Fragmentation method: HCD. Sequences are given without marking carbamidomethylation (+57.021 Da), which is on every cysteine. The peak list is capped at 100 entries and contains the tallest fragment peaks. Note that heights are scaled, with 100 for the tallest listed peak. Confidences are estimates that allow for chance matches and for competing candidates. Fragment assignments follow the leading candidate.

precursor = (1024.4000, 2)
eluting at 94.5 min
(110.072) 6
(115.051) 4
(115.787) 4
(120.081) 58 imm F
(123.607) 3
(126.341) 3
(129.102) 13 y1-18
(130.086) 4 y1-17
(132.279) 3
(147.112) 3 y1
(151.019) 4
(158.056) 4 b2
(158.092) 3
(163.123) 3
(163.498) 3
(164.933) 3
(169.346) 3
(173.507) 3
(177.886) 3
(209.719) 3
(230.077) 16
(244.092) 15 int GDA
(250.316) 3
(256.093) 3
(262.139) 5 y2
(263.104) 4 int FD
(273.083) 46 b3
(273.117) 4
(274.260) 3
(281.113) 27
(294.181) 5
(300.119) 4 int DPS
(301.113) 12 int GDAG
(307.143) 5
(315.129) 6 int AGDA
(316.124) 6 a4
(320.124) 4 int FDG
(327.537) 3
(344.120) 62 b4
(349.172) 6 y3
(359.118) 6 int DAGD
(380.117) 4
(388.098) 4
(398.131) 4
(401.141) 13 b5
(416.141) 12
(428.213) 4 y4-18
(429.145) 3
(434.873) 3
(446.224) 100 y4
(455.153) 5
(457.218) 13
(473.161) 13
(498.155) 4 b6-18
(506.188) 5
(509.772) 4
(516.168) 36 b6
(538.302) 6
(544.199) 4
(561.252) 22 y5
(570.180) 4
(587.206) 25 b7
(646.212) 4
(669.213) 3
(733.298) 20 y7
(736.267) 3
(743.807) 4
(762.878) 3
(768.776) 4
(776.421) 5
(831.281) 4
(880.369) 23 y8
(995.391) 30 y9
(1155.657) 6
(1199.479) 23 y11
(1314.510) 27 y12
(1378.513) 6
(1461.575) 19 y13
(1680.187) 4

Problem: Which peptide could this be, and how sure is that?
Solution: (carb)-GGDAGDAFDGFDFGDDPSDK [0.90]

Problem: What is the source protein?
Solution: Fibrinogen gamma chain (FGG, P02679), residues 309 to 328.

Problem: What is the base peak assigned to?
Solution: The peak at m/z 446.224 is assigned to y4, which represents the last 4 residues (PSDK), charge 1+.

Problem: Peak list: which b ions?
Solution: b2, b3, b4, b5, b6 and b7.

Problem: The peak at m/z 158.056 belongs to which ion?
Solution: m/z 158.056: b2, the first 2 residues (GG), charge 1+.